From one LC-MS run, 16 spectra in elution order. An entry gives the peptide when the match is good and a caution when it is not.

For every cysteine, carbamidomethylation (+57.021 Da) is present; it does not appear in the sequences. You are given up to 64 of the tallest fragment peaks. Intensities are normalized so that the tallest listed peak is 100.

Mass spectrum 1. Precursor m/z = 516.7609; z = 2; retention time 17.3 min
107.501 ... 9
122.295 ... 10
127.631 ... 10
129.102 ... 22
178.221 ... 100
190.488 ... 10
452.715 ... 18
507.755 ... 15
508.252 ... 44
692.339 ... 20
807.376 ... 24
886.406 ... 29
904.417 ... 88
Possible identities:
- KPDDGK[GG]MK, probability 0.65
- KPDDGKMK[GG], probability 0.35
The peaks do not settle the modification site.
Fragment ions (first sequence): y5 at 692.34; y7 +PD at 904.42; y7 2+ at 452.72; b7 at 886.41; y1-H2O at 129.10; precursor-H2O 2+ at 507.76; precursor-NH3 2+ at 508.25

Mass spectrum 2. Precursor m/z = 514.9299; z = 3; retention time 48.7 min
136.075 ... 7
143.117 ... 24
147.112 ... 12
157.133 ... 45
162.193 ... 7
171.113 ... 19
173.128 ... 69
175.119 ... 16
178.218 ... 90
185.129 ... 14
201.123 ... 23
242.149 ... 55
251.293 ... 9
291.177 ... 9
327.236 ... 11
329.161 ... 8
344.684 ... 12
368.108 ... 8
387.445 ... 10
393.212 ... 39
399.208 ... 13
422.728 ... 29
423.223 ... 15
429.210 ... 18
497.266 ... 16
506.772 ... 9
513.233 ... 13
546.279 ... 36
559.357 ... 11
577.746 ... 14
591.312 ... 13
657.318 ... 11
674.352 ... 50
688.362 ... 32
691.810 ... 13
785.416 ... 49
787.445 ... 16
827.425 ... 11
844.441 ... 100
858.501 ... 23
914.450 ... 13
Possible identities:
- SLDAK[GG]EPPSDLTR, probability 0.99
Mass error: -0.4 ppm
Bonds covered: 6 of 12
Fragment ions: y1 +R at 175.12; y5 at 591.31; y6 +P at 688.36; y6 2+ at 344.68; y7 +P at 785.42; y7 2+ at 393.21; y8 +E at 914.45; b2 +SL at 201.12; a2 at 173.13; int(DAK[GG]) at 429.21

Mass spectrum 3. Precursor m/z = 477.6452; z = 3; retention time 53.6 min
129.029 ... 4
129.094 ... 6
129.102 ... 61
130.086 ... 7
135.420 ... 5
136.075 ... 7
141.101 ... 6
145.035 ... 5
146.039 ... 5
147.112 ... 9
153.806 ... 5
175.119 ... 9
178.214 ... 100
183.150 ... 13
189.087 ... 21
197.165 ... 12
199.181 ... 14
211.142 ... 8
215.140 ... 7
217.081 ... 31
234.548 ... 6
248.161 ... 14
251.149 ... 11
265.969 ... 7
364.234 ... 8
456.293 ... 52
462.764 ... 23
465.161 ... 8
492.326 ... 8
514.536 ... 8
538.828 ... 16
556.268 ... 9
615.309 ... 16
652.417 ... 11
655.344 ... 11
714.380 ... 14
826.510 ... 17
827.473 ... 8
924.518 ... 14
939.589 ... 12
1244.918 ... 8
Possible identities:
- KLIHLEIKPAIR, probability 0.90
Mass error: +0.3 ppm
Bonds covered: 5 of 11
Fragment ions: y1 +R at 175.12; y4 +PAI at 456.29; y7 +EIK at 826.51; y8 +L at 939.59; y9 2+ +H at 538.83; b4 at 492.33

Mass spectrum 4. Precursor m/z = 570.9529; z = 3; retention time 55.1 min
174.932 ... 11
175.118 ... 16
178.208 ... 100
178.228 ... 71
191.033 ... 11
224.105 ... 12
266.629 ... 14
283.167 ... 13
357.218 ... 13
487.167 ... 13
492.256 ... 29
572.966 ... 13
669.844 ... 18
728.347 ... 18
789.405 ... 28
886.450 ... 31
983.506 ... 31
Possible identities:
- [Acetyl]-ADEEKLPPGWEK[GG]R, probability 0.90
Mass error: -0.2 ppm
Bonds covered: 5 of 12
Fragment ions: y1 +R at 175.12; y5 at 789.41; y6 +P at 886.45; y7 +P at 983.51; y7 2+ at 492.26; b4 at 487.17; b6 +KL at 728.35

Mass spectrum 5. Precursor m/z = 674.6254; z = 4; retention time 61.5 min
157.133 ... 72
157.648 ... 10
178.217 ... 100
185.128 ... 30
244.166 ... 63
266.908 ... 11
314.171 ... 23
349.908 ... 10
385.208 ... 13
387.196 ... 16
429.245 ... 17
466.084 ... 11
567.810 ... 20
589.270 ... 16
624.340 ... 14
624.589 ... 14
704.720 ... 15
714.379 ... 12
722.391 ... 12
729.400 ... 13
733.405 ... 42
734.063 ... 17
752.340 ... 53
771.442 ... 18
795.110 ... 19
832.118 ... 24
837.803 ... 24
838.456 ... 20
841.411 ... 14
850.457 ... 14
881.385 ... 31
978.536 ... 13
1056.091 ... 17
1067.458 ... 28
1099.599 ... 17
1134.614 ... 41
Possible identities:
- AIEALSGK[GG]IELHGKPIEVEHSVPK, probability 0.60
- AIEALSGKIELHGK[GG]PIEVEHSVPK, probability 0.25
The peaks do not settle the modification site.
Fragment ions (first sequence): y2 +PK at 244.17; y10 at 1134.61; y10 2+ at 567.81; y18 2+ at 1056.09; y19 2+ +S at 1099.60; y19 3+ at 733.41; b2 +AI at 185.13; b3 +E at 314.17; b4 +A at 385.21; b23 3+ at 850.46; b7-H2O at 624.34; a2 at 157.13; int(SGK[GG]) at 387.20

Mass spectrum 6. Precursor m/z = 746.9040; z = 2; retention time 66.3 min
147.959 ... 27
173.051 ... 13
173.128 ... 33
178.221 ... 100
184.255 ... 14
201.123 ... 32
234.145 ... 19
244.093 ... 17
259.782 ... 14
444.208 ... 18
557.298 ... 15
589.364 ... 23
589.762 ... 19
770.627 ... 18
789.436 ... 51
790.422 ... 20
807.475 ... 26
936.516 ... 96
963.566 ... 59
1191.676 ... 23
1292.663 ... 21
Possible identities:
- SLENIFAESK[GG]IK, probability 0.80
- SLENIFAESKIK[GG], probability 0.05
The peaks do not settle the modification site.
Fragment ions (first sequence): y4 at 589.36; y6 +AE at 789.44; y7 +F at 936.52; y10 +ENI at 1292.66; b2 +SL at 201.12; b4 +EN at 444.21; b5 +I at 557.30; a2 at 173.13; int(EN) at 244.09

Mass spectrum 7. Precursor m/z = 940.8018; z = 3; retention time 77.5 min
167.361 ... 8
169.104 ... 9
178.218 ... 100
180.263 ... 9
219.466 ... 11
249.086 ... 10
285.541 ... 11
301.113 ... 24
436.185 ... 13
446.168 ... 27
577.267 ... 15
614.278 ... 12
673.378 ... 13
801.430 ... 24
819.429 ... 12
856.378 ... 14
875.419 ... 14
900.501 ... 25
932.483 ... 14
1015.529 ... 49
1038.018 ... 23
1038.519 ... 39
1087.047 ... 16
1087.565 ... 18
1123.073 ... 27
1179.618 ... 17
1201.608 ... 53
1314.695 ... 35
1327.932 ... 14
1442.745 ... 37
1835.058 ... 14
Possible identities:
- EGNYLAVGTSSAEVQLWDVQQQK[GG]R, probability 0.90
Mass error: -0.1 ppm
Bonds covered: 10 of 23
Fragment ions: y4 at 673.38; y5 +Q at 801.43; y6 +V at 900.50; y7 +D at 1015.53; y8 +W at 1201.61; y9 +L at 1314.70; y10 +Q at 1442.75; y18 2+ at 1087.05; b3 +EGN at 301.11; b5 +YL at 577.27; b4-H2O at 446.17

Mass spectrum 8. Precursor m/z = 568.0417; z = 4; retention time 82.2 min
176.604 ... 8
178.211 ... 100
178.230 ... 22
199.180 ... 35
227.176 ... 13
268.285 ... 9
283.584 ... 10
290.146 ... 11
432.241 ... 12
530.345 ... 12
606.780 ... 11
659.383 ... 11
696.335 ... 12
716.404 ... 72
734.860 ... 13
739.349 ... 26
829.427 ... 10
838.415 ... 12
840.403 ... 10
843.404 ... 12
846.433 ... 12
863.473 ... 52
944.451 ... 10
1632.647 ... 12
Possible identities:
- LIDAFK[GG]GVVMHTFGGYANSK, probability 0.90
Mass error: +0.7 ppm
Bonds covered: 5 of 19
Fragment ions: y7 at 696.34; y8 +F at 843.40; y9 +T at 944.45; y11 2+ +MH at 606.78; b2 +LI at 227.18; a2 at 199.18

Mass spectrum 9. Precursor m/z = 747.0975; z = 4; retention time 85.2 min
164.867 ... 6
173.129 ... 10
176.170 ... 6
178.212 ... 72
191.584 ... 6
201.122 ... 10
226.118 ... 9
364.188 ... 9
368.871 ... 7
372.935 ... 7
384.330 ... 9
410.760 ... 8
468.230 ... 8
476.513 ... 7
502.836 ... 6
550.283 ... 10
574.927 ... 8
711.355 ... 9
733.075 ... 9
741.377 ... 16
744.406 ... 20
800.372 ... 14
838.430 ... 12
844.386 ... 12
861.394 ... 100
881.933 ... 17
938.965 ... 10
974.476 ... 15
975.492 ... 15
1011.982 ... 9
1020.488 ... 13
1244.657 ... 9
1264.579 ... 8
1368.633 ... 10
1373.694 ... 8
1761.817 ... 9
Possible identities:
- K[GG]NPMTNYTTVPQEFMDHSISPFMR, probability 0.60
- none of these, probability 0.40
Fragment ions: y4 at 550.28; y8 at 974.48; y14 2+ at 861.39; y17 2+ +TTV at 1011.98; b6 at 800.37; b10 at 1264.58

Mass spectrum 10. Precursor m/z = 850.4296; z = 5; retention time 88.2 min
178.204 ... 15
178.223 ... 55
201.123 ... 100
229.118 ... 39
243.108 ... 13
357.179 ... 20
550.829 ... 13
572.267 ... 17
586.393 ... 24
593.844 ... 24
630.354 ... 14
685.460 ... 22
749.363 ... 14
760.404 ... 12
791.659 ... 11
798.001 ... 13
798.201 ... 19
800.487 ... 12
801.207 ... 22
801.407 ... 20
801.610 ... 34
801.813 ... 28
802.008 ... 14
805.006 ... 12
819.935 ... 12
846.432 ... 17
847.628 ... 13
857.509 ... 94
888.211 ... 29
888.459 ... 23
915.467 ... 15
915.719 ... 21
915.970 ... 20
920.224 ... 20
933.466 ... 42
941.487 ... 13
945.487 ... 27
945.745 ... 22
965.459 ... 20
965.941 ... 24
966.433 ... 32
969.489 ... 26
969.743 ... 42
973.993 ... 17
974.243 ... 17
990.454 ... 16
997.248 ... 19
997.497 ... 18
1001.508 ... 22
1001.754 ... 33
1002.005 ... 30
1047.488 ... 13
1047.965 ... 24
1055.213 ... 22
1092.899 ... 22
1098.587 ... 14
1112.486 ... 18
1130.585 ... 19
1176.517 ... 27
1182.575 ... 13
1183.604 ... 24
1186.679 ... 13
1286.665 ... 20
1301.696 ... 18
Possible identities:
- DIQNTQCLLNVEHLSAGCPHVTLQFADSK[GG]GDVGLGLVK, probability 0.90
Mass error: +0.3 ppm
Bonds covered: 11 of 37
Fragment ions: y6 at 586.39; y7 +V at 685.46; y8 +D at 800.49; y9 +G at 857.51; y11 +SK[GG] at 1186.68; y11 2+ at 593.84; y12 +D at 1301.70; y14 2+ +FA at 760.40; y32 3+ at 1183.60; b2 +DI at 229.12; b3 +Q at 357.18; b5 +NT at 572.27; a2 at 201.12

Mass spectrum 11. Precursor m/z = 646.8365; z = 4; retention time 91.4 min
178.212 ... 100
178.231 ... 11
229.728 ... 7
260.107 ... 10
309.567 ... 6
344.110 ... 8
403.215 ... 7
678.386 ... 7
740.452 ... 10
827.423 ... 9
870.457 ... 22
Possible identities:
- VCPFLIDPSSQATEWLK[GG]THLK, probability 0.55
- none of these, probability 0.45
Fragment ions: y5 at 740.45; y14 2+ at 870.46; b2 +VC at 260.11; b7-H2O at 827.42

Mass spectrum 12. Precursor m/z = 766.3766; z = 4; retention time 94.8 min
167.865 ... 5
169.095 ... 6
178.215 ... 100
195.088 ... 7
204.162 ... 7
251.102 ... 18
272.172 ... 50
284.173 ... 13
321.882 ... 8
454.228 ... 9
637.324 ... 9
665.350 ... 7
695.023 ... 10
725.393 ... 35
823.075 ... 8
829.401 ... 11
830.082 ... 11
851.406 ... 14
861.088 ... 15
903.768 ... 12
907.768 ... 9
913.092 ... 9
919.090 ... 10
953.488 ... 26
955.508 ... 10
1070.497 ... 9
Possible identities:
- LTEK[GG]QTEVETVMSEVSGFPMPQLDPR, probability 0.60
- none of these, probability 0.40
Fragment ions: y2 +PR at 272.17; y6 at 725.39; y8 +PM at 953.49; b10 2+ at 637.32; b14-H2O 2+ at 851.41; int(PQLD) at 454.23

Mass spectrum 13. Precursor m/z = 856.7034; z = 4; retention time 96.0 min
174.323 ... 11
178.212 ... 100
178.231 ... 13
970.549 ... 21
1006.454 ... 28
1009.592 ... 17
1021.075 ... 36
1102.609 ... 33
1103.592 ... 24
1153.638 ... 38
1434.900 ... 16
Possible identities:
- K[GG]QATYGDAGLTYTFSGLTLSPKPWIPVLER, probability 0.60
- none of these, probability 0.40
Fragment ions: y8 at 1009.59; y17 2+ at 970.55; y18 2+ +T at 1021.08; y19 2+ +Y at 1102.61; b9 at 1006.45

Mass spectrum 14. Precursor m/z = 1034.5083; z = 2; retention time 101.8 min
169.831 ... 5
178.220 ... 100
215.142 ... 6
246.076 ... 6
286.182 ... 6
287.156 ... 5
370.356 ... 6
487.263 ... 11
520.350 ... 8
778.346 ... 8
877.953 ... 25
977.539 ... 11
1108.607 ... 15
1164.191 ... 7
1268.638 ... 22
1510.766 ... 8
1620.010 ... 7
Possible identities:
- [Gln->pyro-Glu]-QAMPFK[GG]CMQLTDFILK, probability 0.90
Mass error: +1.4 ppm
Bonds covered: 5 of 15
Fragment ions: y4 at 520.35; y9 at 1108.61; y10 +C at 1268.64; y11 +K[GG] at 1510.77; y13 2+ +PF at 877.95; int(PFK[GG]) at 487.26

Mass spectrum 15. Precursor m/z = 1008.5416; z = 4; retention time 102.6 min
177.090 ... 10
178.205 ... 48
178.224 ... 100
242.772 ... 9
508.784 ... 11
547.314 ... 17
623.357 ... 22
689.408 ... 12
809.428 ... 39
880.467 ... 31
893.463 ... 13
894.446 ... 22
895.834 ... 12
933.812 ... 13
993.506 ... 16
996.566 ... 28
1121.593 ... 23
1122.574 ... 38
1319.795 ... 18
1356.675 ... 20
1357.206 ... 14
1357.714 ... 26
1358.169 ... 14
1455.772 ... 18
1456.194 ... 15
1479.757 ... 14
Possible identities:
- LALTLRPCAPILGAK[GG]VQSYEKEEDLLQAWSTFIR, probability 0.35
- LALTLRPCAPILGAKVQSYEK[GG]EEDLLQAWSTFIR, probability 0.25
- none of these, probability 0.40
The peaks do not settle the modification site.
Fragment ions (first sequence): y5 at 623.36; y6 +W at 809.43; y7 +A at 880.47; y22 2+ at 1356.68; b9 at 996.57; b10 2+ +P at 547.31; b12 +IL at 1319.80; b25 2+ at 1455.77

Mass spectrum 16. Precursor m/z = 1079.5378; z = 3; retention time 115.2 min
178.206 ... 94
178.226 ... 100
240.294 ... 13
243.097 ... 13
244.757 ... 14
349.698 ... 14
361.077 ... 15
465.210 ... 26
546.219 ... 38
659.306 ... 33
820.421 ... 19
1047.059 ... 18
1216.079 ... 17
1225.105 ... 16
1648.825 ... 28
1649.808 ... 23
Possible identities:
- [Acetyl]-AEYGTLLQDLTNNITLEDLEQLK[GG]SACK, probability 0.60
- none of these, probability 0.40
Fragment ions: y4 at 465.21; y6 +LK[GG] at 820.42; y13 at 1648.83; b2 +[Acetyl]-AE at 243.10; b5-H2O at 546.22; b6-H2O at 659.31

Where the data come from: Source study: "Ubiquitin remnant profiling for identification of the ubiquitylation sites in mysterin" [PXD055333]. Organism: Homo sapiens. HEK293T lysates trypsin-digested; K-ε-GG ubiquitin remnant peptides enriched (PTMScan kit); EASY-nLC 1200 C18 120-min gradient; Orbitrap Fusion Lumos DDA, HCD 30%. Sample conditions: strain: HEK293T; material: cells; genotype: mysterin RING finger mutant (H4014N) overexpression; extract: K-ε-GG ubiquitin remnant peptide enrichment. Proteolytic enzyme: trypsin. The fragmentation method was HCD, and the measurements were made on Orbitrap Fusion Lumos.